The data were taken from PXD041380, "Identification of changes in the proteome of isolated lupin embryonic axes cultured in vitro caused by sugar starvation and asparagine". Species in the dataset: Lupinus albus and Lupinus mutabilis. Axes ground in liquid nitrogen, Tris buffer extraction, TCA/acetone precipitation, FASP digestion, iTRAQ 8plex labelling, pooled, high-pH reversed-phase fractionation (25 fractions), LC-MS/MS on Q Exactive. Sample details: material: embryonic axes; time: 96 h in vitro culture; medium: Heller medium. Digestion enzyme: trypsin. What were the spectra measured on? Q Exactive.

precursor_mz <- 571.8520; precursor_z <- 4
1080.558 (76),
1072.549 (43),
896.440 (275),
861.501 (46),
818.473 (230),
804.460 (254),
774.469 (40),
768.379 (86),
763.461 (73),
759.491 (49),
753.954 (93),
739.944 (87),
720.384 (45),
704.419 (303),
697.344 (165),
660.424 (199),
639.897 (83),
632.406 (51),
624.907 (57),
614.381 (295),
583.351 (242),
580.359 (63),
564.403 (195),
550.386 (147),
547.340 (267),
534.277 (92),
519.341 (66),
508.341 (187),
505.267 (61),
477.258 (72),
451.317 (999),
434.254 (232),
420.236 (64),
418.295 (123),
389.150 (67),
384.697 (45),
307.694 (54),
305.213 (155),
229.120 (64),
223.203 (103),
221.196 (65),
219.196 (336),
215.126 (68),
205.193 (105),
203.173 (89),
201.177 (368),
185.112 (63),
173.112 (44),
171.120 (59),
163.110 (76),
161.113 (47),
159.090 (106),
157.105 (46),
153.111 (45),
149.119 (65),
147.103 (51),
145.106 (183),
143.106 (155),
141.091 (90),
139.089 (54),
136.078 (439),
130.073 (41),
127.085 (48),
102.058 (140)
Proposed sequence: [iTRAQ8plex]-ELLVGK[iTRAQ8plex]DDELLK[iTRAQ8plex]
How sure: 0.99
Molecular formula: C82[13C]21H178N23[15N]3O30 | Explained intensity: 31% | Measured neutral mass: 2283.379 Da
Assignments: 451.32: y1; 547.34: b2; 804.46: b9 2+; 434.25: b1; 660.42: b3; 564.40: y2; 305.21: cleaved tag; 739.94: b8 2+; 763.46: y8 2+; 519.34: a2; 624.91: b6 2+; 759.49: b4; 720.38: int. GK[iTRAQ8plex]DD